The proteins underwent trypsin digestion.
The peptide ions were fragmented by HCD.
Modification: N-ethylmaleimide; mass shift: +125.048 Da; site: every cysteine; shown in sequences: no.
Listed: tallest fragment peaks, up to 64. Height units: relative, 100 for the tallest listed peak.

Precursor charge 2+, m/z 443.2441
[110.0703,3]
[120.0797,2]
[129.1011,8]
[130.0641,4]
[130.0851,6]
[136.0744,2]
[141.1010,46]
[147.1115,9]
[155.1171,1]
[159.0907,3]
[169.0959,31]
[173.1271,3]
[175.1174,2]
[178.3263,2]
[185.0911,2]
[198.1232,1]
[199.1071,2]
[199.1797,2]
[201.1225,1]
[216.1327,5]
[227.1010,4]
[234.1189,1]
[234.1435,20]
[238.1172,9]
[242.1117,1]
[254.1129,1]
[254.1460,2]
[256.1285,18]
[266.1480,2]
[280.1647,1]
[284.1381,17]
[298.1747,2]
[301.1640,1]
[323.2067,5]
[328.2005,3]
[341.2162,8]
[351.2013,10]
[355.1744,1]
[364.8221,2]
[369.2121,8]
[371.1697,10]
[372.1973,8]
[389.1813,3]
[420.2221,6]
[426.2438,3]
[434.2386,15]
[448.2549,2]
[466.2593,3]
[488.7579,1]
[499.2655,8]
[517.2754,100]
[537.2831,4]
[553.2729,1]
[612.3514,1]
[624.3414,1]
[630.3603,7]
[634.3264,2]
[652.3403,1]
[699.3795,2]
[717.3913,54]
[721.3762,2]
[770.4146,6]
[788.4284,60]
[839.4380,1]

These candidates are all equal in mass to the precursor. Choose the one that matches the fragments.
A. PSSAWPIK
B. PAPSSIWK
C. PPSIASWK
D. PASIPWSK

Which one? D, PASIPWSK. For the b and y ions, the match counts are 4 for A, 5 for B, 4 for C and 12 for D.

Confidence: secure, 99%
Fragment annotation: 147.1115 -> y1; 234.1435 -> y2; 420.2221 -> y3; 517.2754 -> y4; 630.3603 -> y5; 717.3913 -> y6; 788.4284 -> y7; 169.0959 -> b2; 256.1285 -> b3; 369.2121 -> b4; 466.2593 -> b5; 652.3403 -> b6; 129.1011 -> y1-18; 130.0851 -> y1-17; 216.1327 -> y2-18; 499.2655 -> y4-18; 612.3514 -> y5-18; 699.3795 -> y6-18; 770.4146 -> y7-18; 238.1172 -> b3-18; 351.2013 -> b4-18; 448.2549 -> b5-18; 634.3264 -> b6-18; 141.1010 -> a2; 341.2162 -> a4; 434.2386 -> precursor-18^2+; 173.1271 -> int(SI-28); 201.1225 -> int(SI); 280.1647 -> int(SIP-18); 284.1381 -> int(PW); 298.1747 -> int(SIP); 371.1697 -> int(PWS); 159.0907 -> immonium W